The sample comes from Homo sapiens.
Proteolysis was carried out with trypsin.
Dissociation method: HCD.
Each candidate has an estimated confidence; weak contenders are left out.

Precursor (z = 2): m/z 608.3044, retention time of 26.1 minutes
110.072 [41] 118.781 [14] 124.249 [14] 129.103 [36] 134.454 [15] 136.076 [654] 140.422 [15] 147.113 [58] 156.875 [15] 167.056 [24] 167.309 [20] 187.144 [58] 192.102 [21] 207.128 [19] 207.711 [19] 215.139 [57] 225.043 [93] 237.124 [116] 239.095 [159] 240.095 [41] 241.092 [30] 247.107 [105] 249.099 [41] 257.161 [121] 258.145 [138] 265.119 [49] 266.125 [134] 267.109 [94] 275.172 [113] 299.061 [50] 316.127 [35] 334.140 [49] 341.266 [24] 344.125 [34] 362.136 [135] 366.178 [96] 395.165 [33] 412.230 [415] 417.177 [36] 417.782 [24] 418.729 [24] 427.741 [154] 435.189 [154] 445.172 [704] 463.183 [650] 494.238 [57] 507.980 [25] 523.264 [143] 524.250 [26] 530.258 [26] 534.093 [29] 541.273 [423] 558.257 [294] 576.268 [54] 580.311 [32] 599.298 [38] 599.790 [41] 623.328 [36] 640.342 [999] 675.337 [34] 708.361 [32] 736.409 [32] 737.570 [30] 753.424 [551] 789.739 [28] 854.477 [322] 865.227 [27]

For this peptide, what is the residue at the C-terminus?
Lysine, written K.

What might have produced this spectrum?
- (pyro)-QSYTLVEHQK (confidence 99%)

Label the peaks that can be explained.
y1 at 147.113, y2 at 275.172, y3 at 412.230, y4 at 541.273, y5 at 640.342, y6 at 753.424, y7 at 854.477, y7^2 at 427.741, b3 at 362.136, b4 at 463.183, b5 at 576.268, b6 at 675.337, y1-H2O at 129.103, y2-H2O at 257.161, y2-NH3 at 258.145, y4-H2O at 523.264, y4-NH3 at 524.250, b3-H2O at 344.125, b4-H2O at 445.172, b5-H2O at 558.257, a3 at 334.140, a4 at 435.189, precursor-H2O^2 at 599.298, precursor-NH3^2 at 599.790, internal TL-CO at 187.144, internal TL at 215.139, internal YT-CO at 237.124, internal YT-H2O at 247.107, internal EH-H2O at 249.099, internal YT at 265.119, internal HQ at 266.125, internal EH at 267.109, internal VEH at 366.178, internal EHQ at 395.165, internal VEHQ at 494.238, imm. H at 110.072, imm. Y at 136.076